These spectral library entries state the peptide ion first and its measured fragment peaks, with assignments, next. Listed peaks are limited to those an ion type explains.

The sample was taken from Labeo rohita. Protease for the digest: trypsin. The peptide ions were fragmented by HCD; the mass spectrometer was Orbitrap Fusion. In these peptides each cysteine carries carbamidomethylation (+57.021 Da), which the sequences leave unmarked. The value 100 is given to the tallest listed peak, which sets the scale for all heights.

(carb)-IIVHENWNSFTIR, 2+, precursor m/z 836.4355
> (1166.547;100) (y9+)
> (1303.606;100) (y10+)
> (652.309;89) (y10++)
> (270.180;75) (b2+)
> (129.101;58) (a1+)
> (1037.508;58) (y8+)
> (110.070;46) (imm(H))
> (120.080;42) (imm(F))
> (175.118;39) (y1+)
> (157.096;35) (b1+)
> (701.845;35) (y11++)
> (1402.678;29) (y11+)
> (758.379;27) (y12++)
> (288.200;26) (y2+)
> (827.912;25) (p-NH3++)
> (369.248;22) (b3+)
> (923.476;21) (y7+)
> (827.414;19) (p-H2O++)
> (737.388;15) (y6+)
> (237.133;14) (int(VH))
Match confidence: 90%